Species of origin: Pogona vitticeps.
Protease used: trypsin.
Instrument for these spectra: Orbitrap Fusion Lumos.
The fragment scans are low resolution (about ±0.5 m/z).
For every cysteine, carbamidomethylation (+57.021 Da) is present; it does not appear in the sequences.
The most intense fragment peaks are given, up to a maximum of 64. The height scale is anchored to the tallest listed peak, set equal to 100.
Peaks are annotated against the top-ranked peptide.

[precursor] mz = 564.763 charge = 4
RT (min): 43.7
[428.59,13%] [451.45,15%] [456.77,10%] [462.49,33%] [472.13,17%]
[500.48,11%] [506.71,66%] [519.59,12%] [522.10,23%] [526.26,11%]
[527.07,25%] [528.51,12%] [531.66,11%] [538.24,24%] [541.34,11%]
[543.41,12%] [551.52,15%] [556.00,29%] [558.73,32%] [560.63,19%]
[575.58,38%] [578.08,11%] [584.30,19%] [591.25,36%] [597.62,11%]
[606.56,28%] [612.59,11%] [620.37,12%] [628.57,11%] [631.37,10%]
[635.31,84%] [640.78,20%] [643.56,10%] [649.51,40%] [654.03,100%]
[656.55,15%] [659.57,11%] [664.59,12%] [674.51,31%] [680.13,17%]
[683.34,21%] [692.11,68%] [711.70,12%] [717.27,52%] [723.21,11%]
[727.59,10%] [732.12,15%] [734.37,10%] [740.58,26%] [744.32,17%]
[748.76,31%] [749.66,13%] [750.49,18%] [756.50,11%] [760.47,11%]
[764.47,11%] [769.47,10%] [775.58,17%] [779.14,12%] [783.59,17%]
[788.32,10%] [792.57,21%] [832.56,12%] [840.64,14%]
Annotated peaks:
649.51  y5+
764.47  y6+ +D
606.56  y9++ +CMR
692.11  y11++ +NG
748.76  y12++ +N
792.57  y13++ +S
760.47  b7+
Putative peptide: AKIDMNSNNGCMRDPTLYR - confident, 99%
Mods: only the fixed ones | Formula: C91H150N30O31S3 | Bond coverage: 6 of 18 | From protein: Bifunctional glutamate/proline--tRNA ligase isoform X1 (EPRS1, A0ABM5FM87) | Protein positions: 340-358 | Protein's organism: Pogona vitticeps | Measured neutral mass: 2255.023 Da